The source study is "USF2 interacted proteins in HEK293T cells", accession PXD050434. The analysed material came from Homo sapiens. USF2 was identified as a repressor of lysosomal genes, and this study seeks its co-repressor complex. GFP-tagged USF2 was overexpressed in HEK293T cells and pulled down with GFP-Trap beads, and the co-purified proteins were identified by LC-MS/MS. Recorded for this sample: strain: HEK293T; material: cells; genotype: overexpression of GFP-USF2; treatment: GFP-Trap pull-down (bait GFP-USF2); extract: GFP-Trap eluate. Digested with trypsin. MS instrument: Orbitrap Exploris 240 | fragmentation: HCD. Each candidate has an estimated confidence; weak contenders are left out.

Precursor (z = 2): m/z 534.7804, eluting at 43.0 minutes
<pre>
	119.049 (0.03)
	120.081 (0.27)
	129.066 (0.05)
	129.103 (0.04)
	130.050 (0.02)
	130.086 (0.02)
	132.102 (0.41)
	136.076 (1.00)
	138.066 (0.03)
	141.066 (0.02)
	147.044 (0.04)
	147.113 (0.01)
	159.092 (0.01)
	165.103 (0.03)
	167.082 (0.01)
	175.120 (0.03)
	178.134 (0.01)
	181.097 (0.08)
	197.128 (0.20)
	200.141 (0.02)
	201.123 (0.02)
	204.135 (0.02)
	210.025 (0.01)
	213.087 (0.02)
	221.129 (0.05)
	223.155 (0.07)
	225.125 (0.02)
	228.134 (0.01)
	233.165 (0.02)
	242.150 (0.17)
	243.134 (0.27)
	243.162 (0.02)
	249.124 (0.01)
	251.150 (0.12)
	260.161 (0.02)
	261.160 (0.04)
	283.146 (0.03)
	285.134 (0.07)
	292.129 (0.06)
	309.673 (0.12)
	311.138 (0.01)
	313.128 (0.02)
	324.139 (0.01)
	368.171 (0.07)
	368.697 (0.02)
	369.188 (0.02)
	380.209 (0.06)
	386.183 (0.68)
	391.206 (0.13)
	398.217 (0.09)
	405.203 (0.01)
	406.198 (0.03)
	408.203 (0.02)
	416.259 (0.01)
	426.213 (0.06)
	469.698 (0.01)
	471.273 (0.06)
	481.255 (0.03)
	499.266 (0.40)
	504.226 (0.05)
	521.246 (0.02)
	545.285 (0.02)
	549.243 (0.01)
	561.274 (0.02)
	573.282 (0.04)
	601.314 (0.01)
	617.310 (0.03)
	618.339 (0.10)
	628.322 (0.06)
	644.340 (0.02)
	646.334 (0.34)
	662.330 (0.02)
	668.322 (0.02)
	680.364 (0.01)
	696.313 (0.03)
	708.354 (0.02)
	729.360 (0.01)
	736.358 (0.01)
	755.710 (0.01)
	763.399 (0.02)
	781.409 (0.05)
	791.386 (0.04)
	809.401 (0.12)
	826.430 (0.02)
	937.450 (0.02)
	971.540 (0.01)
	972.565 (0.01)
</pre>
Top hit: TFHIFYQL (very strong)
PTMs: none; Precursor mass error: +2.1 ppm; Matched intensity: 74%; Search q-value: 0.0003; Source protein: Myosin-10 (MYH10, P35580); Position in protein: 280-287; Organism: Homo sapiens
Assigned peaks: {"120.08": "Imm-F", "132.10": "y1", "136.08": "Imm-Y", "221.13": "a2", "223.16": "internal-HI-CO", "233.17": "internal-IF-CO", "242.15": "y2-H2O", "243.13": "y2-NH3", "249.12": "b2", "251.15": "internal-HI", "260.16": "y2", "261.16": "internal-IF", "283.15": "internal-FY-CO", "285.13": "internal-FH", "292.13": "internal-YQ", "311.14": "internal-FY", "368.17": "b3-H2O", "386.18": "b3", "398.22": "internal-FHI", "405.20": "b6^2", "406.20": "y3-NH3", "471.27": "a4", "481.26": "b4-H2O", "499.27": "b4", "545.29": "internal-FHIF", "618.34": "a5", "628.32": "b5-H2O", "646.33": "b5", "781.41": "a6", "791.39": "b6-H2O", "809.40": "b6", "937.45": "b7"}